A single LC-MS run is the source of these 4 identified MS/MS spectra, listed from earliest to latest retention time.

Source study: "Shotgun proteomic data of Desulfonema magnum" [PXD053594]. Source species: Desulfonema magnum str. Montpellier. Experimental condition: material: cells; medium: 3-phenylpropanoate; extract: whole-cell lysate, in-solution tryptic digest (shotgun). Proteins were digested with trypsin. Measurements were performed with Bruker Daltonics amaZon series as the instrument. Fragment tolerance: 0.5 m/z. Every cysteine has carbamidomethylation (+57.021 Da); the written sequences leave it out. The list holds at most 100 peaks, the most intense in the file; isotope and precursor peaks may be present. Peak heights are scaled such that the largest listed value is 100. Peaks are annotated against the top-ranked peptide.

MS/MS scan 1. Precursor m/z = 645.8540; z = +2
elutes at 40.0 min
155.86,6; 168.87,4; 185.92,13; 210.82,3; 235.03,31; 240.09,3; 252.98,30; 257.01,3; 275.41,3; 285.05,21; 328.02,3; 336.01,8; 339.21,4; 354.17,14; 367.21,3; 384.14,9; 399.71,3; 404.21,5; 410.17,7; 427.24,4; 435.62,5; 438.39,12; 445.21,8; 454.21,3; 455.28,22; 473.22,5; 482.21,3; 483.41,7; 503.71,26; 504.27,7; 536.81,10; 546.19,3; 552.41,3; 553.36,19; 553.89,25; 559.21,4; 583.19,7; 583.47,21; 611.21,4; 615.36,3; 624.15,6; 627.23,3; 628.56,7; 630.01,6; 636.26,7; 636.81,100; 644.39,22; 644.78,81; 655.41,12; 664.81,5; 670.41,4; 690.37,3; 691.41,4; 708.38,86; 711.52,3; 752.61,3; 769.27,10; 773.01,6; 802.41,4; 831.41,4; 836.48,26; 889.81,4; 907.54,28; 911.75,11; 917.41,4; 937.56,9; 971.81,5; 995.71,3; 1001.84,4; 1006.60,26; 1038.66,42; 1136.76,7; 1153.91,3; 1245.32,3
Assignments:
252.98  y2 +PH
354.17  y3 +T
708.38  y7
836.48  y8 +K
907.54  y9 +A
1006.60  y10 +V
503.71  y10²⁺
553.36  y11²⁺ +V
185.92  b2 +GQ
285.05  b3 +V
384.14  b4 +V
455.28  b5 +A
583.47  b6 +K
937.56  b10
1038.66  b11 +T
235.03  y2-H2O
690.37  y7-H2O
445.21  y9-H2O²⁺
367.21  b4-NH3
438.39  b5-NH3
427.24  a5
636.81  precursor-H2O²⁺
Proposed peptide: GQVVAKPGSITPH
Confidence in the match: high
Precursor error: -12.2 ppm | Explained intensity: 60% | Bond coverage: 7 of 12 | Protein match: Elongation factor Tu (tuf, A0A975BGK9)

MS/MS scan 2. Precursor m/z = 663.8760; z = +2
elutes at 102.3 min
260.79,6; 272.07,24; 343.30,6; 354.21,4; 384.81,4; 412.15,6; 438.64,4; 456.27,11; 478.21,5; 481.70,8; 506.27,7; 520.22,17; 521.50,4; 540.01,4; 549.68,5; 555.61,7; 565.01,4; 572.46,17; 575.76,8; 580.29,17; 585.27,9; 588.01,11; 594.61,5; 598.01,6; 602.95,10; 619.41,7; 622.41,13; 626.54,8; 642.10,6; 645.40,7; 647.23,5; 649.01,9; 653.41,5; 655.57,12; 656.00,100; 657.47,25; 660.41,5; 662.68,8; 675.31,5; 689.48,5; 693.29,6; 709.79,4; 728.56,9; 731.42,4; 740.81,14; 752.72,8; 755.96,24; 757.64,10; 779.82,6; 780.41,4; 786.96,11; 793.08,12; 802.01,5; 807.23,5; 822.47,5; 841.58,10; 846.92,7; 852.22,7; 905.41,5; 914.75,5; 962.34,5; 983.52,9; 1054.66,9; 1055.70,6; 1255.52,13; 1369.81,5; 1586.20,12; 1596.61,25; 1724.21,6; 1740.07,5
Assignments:
272.07  y2 +PR
343.30  y3 +A
456.27  y4 +I
657.47  y6 +SN
728.56  y7 +A
412.15  b5
983.52  b11
1054.66  b12 +A
580.29  b7-H2O
1055.70  b12 iso1
Proposed peptide: AGGLISVASNIAPR via the M+1 peak
Confidence in the match: high
Explained intensity: 18% | Bond coverage: 6 of 13 | Protein match: 4-hydroxy-tetrahydrodipicolinate synthase (dapA, A0A975GPY3)

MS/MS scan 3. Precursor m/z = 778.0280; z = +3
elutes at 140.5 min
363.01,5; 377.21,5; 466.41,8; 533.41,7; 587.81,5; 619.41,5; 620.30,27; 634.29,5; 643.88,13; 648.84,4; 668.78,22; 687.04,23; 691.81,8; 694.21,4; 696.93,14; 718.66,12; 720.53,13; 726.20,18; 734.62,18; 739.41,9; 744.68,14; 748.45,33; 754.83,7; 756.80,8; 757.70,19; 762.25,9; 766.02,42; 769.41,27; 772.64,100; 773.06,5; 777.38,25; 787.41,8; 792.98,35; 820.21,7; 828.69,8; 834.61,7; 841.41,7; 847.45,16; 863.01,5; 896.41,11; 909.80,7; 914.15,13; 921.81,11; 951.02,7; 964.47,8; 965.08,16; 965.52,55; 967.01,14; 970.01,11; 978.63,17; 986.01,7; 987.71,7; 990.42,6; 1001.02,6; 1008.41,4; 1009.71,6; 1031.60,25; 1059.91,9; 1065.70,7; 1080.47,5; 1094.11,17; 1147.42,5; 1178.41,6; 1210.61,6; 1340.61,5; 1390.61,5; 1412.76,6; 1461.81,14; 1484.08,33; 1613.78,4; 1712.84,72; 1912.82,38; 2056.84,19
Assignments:
377.21  y3 +TEK
620.30  y5 +DQ
748.45  y6 +Q
847.45  y7 +V
921.81  y16²⁺
619.41  b5
792.98  b14²⁺
1712.84  b15 +Q
2056.84  b18 +DQT
787.41  b7-NH3
668.78  b12-H2O²⁺
734.62  b13-H2O²⁺
978.63  b17²⁺ or y8
Proposed peptide: KTLFENAFNAMSMVQDQTEK
Confidence in the match: high
Precursor error: -10.9 ppm | Explained intensity: 27% | Bond coverage: 7 of 19 | Protein match: Phasin domain-containing protein (dnm_047690, A0A975GPD3)

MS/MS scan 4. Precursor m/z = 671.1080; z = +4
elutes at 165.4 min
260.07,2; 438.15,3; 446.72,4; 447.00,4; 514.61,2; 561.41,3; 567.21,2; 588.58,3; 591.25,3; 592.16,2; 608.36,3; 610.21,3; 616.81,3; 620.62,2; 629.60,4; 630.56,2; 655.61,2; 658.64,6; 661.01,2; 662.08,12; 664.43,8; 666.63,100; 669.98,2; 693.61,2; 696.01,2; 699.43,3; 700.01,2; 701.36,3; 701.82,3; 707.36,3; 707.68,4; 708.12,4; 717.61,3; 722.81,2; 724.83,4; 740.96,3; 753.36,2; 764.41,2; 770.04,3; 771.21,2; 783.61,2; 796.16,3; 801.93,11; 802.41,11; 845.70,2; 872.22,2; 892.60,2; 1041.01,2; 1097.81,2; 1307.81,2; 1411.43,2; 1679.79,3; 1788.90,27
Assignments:
260.07  y2 +IK
561.41  y5 +VSD
892.60  y8 +PSF
447.00  y8²⁺
588.58  y10²⁺ +PW
616.81  y11²⁺ +G
567.21  b5
664.43  b6 +P
610.21  b11²⁺
724.83  b13²⁺ +ET
753.36  b14²⁺ +G
801.93  b15²⁺ +P
1788.90  b16 +W
666.63  precursor-H2O⁴⁺
Proposed peptide: AKHETPLLSQLETGPWPSFVSDIK via the M+1 peak
Confidence in the match: high
Explained intensity: 60% | Bond coverage: 9 of 23 | Protein match: Sulfite reductase, dissimilatory-type, subunit alpha (dsrA, A0A975GRQ8)